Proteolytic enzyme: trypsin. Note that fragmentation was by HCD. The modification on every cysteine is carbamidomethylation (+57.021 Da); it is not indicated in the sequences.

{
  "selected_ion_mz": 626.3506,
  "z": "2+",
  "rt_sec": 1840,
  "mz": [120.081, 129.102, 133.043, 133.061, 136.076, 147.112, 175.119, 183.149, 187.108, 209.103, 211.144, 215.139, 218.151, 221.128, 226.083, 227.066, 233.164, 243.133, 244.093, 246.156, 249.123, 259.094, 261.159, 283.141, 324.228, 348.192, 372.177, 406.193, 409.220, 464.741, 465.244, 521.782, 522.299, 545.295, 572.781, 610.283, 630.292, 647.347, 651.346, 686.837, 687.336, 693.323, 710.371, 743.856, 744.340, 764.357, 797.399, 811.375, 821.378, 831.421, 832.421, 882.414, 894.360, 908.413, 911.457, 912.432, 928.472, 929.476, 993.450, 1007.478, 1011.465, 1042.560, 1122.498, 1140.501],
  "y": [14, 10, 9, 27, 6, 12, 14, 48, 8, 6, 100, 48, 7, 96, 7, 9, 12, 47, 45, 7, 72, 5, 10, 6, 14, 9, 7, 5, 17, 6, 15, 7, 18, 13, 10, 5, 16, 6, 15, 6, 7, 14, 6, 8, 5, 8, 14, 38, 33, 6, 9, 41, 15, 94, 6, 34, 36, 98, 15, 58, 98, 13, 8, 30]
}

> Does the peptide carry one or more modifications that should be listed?
No.

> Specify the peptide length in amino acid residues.
It contains 12 residues.

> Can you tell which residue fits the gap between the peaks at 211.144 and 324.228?
Difference 113.084, in line with leucine or isoleucine (L/I) (residue mass 113.084).

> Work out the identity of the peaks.
y1 = 147.112 | y2 = 218.151 | y5 = 545.295 | y8 = 831.421 | y9 = 928.472 | y9++ = 464.741 | b2 = 211.144 | b3 = 324.228 | y1-H2O = 129.102 | a2 = 183.149

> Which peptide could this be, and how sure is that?
PLLPGQTPETAK
Estimated probability: 99%

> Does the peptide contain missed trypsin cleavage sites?
None.

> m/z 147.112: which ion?
m/z 147.112 is labelled y1, which refers to the last residue (K), charge 1+.

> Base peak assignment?
The peak at m/z 211.144 is b2: the first 2 residues (PL), charge 1+.

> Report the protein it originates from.
Protein NDRG2 (Ndrg2, Q9QYG0, Mus musculus), residues 14 to 25; it is shared, with other genes numbering 1.